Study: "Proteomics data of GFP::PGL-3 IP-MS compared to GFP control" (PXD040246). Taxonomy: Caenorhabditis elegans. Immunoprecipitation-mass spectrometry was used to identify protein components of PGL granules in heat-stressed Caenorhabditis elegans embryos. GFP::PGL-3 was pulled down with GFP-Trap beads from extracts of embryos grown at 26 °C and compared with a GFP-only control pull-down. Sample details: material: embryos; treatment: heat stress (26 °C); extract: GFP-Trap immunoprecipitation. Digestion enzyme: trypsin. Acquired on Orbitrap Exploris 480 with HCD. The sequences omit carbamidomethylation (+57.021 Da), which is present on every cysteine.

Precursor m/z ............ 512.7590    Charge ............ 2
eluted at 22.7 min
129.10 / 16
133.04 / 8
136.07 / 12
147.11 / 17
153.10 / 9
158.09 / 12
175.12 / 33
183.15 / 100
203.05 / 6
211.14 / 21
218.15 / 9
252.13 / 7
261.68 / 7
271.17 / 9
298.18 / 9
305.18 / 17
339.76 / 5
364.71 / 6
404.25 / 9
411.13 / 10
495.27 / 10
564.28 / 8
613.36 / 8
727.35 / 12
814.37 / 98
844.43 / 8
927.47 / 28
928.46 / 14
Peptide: PISYCVSAK, probability 99%
Mods: only the fixed ones | Calculated mass: 1023.5059 Da | Error: -2.4 ppm | Matched intensity: 74% | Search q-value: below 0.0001 | Precursor neutral mass: 1023.503 Da | Residues whose order the peaks leave open: none
Annotation:
129.10 / 16 y1-18
133.04 / 8 immonium C(cam)
136.07 / 12 immonium Y
147.11 / 17 y1
153.10 / 9 ?
158.09 / 12 ?
175.12 / 33 ?
183.15 / 100 a2
203.05 / 6 ?
211.14 / 21 b2
218.15 / 9 y2
252.13 / 7 ?
261.68 / 7 ?
271.17 / 9 ?
298.18 / 9 b3
305.18 / 17 y3
339.76 / 5 ?
364.71 / 6 ?
404.25 / 9 y4
411.13 / 10 SYC internal
495.27 / 10 ?
564.28 / 8 y5
613.36 / 8 ?
727.35 / 12 y6
814.37 / 98 y7
844.43 / 8 ?
927.47 / 28 y8
928.46 / 14 ?